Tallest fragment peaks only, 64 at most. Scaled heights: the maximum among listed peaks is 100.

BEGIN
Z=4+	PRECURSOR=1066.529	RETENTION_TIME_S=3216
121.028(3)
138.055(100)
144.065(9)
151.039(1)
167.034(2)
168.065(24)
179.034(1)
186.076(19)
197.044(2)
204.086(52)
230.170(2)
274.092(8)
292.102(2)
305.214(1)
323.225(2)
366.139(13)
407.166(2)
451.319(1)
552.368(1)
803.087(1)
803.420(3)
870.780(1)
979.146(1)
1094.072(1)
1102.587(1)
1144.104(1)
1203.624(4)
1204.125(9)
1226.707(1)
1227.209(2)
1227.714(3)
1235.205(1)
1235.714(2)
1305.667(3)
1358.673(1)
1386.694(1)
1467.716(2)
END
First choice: no confident match

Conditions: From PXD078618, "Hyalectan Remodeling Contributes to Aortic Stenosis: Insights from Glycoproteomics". Material from Homo sapiens was analysed. Sample conditions: material: aortic valve leaflet; extract: guanidine HCl extract, glycopeptide enriched (HILIC-Z); multiplexed groups: control valve, noncalcified and calcified regions of diseased valve, pooled reference. Protein cleavage by trypsin. MS/MS on Orbitrap Ascend, fragmentation by HCD.